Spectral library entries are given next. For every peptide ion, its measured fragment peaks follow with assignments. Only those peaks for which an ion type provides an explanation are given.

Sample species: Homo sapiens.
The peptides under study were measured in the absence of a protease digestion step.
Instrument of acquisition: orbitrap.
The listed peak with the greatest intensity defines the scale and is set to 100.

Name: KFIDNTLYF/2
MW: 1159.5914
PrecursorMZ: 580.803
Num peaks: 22
120.081 44 imm F
136.076 100 imm Y
166.086 27 y1
216.098 2 internal NT
248.176 3 a2
313.115 4 internal DNT-H2O
329.150 11 y2
331.125 4 internal DNT
371.244 3 b3-H2O
389.255 6 b3
444.209 4 internal IDNT
504.281 5 b4
601.298 4 b5-NH3
618.325 4 b5
691.378 4 a6
701.362 8 b6-H2O
702.345 7 b6-NH3
719.372 14 b6
804.461 4 a7
814.443 2 b7-H2O
815.430 4 b7-NH3
832.457 5 b7
Reliability: 99%

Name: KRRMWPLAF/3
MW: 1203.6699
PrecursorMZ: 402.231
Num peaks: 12
120.081 69 imm F
159.092 3 imm W
166.086 31 y1
237.124 3 y2
419.729 3 b6-NH3 2+
730.428 16 a5
741.398 12 b5-NH3
758.429 14 b5
827.482 12 a6
855.477 26 b6
940.565 100 a7
968.560 24 b7
Reliability: 99%